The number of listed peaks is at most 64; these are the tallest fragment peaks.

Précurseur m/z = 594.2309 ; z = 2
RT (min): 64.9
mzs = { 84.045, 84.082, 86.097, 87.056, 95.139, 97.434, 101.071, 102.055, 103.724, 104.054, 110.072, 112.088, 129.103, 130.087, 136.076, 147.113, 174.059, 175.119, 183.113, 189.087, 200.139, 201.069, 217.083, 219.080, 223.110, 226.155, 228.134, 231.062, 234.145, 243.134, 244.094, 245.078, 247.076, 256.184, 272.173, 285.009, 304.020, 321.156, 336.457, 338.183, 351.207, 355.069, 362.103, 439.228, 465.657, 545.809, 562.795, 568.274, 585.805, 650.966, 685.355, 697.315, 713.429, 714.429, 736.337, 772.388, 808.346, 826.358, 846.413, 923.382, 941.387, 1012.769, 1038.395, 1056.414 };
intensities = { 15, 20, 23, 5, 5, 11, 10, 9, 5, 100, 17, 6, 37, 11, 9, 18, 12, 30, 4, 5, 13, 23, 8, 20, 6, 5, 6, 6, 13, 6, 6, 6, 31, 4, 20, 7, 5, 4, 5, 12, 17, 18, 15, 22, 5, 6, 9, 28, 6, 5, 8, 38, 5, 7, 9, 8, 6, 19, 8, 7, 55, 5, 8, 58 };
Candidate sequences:
1. MDDEEETYR [99%]
PTMs: none; Formula: C47H70N12O22S; Explained intensity: 55%; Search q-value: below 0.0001; Source protein: DNA-directed RNA polymerases I, II, and III subunit RPABC1 (Polr2e, Q80UW8); Species: Mus musculus; Neutral mass: 1186.447 Da
Fragment matches:
| m/z | ion |
|---|---|
| 84.05 | immonium E-H2O |
| 102.06 | immonium E |
| 104.05 | immonium M |
| 112.09 | immonium R-NH3 |
| 136.08 | immonium Y |
| 175.12 | y_1+ |
| 217.08 | internal DE-CO |
| 219.08 | a_2+ |
| 231.06 | internal DD |
| 245.08 | internal DE |
| 247.08 | b_2+ |
| 321.16 | y_2-NH3+ |
| 338.18 | y_2+ |
| 362.10 | b_3+ |
| 439.23 | y_3+ |
| 568.27 | y_4+ |
| 697.32 | y_5+ |
| 808.35 | y_6-H2O+ |
| 826.36 | y_6+ |
| 923.38 | y_7-H2O+ |
| 941.39 | y_7+ |
| 1038.40 | y_8-H2O+ |
| 1056.41 | y_8+ |

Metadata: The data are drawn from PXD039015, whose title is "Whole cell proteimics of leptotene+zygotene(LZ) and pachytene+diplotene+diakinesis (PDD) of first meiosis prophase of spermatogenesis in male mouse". Species sampled: Mus musculus. Proteolysis was carried out with trypsin. How were the spectra acquired? On Q Exactive Plus, using HCD.